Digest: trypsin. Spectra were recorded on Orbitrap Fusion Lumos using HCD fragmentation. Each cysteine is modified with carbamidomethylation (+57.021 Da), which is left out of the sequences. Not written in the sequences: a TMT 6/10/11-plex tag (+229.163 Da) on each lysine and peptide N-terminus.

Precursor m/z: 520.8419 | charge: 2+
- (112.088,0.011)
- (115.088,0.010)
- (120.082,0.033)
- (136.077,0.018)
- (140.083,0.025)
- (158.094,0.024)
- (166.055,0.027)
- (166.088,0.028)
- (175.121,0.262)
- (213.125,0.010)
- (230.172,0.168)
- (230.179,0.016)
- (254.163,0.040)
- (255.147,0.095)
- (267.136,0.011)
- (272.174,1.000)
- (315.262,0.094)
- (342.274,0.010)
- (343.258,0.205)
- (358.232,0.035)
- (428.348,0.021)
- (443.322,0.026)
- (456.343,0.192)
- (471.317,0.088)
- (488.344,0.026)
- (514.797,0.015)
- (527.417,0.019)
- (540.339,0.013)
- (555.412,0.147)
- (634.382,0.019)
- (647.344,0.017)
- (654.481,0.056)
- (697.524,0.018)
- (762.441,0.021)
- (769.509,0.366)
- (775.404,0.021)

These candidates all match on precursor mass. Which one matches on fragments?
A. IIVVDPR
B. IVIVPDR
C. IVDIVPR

Candidate A, IIVVDPR. b and y ion matches: 7 for A, 4 for B and 4 for C.

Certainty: 90%
Other candidates: LIVVDPR - 5%
Matched peaks, taking the likeliest candidate: 112.088 [imm. R-NH3], 158.094 [y1-NH3], 175.121 [y1], 230.172 [cleaved tag], 254.163 [y2-H2O], 255.147 [y2-NH3], 272.174 [y2], 315.262 [a1], 343.258 [b1], 428.348 [a2], 456.343 [b2], 527.417 [a3], 555.412 [b3], 654.481 [b4], 769.509 [b5]